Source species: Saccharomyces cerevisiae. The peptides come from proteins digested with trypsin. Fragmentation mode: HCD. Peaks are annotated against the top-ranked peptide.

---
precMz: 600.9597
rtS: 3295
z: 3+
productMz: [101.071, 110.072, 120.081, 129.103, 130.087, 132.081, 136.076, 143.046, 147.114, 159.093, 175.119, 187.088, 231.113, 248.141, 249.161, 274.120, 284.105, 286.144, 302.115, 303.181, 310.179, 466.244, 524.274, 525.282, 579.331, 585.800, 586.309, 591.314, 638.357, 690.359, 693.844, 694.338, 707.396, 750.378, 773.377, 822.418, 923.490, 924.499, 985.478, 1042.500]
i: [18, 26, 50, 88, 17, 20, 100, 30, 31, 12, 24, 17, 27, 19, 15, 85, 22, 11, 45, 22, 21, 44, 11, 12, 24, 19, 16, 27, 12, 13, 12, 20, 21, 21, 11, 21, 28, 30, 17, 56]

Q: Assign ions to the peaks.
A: 175.119 is y1 +R | 303.181 is y3 +GA | 466.244 is y4 +Y | 579.331 is y5 +L | 707.396 is y6 +Q | 822.418 is y7 +D | 985.478 is y8 +Y | 1042.500 is y9 +G | 585.800 is y10++ +K | 693.844 is y12++ +TD | 750.378 is y13++ +L | 302.115 is b2 +DW | 690.359 is y6-NH3 | 284.105 is b2-H2O | 274.120 is a2 | 101.071 is imm. Q | 136.076 is imm. Y | 159.093 is imm. W

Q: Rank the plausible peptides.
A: DWLTDKGYDQLYGAR
Reliability: 99%